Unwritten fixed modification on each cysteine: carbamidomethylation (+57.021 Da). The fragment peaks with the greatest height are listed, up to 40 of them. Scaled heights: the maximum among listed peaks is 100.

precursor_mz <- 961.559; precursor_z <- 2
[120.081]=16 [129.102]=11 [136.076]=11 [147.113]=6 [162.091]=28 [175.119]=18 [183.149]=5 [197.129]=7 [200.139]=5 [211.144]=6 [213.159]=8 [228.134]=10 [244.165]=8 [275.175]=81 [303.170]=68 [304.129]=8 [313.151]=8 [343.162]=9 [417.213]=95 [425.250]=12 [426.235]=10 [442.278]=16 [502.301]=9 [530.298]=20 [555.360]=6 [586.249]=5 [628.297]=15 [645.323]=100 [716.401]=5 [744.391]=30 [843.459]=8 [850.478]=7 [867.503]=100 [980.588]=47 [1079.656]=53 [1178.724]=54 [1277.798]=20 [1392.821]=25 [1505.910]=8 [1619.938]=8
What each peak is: 175.119 -> y1+ +R; 442.278 -> y4+ +PVA; 555.360 -> y5+ +L; 867.503 -> y8+ +PTN; 980.588 -> y9+ +I; 1079.656 -> y10+ +V; 1178.724 -> y11+ +V; 1277.798 -> y12+ +V; 1392.821 -> y13+ +D; 1505.910 -> y14+ +L; 1619.938 -> y15+ +N; 303.170 -> b2+ +(+26)-IY; 417.213 -> b3+ +N; 530.298 -> b4+ +L; 645.323 -> b5+ +D; 744.391 -> b6+ +V; 843.459 -> b7+ +V; 425.250 -> y4-NH3+; 850.478 -> y8-NH3+; 628.297 -> b5-NH3+; 275.175 -> a2+; 502.301 -> a4+; 716.401 -> a6+; 183.149 -> internal IP-CO; 197.129 -> internal PV; 200.139 -> internal NL-CO; 211.144 -> internal IP; 213.159 -> internal VI; 228.134 -> internal NL; 313.151 -> internal PTN; 343.162 -> internal NLD; 426.235 -> internal IPTN; 136.076 -> immonium Y
Assignment: (+26)-IYNLDVVVIPTNLPVAR (prob. 85%); else other (prob. 15%)
Share of listed intensity explained: 92%
Cleavages seen: 11 of 16
From protein: Protein translocase subunit SecA (secA, Q73LG6)
Protein positions: 411-427
Organism: Treponema denticola
Residues whose order the peaks leave open: I1-Y2, P10-N12, P14-A16

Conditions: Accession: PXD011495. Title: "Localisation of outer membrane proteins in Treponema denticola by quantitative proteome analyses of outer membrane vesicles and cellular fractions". Sampled organism(s): Treponema denticola ATCC 35405. The proteins had been digested by trypsin. The measurements were made on Q Exactive.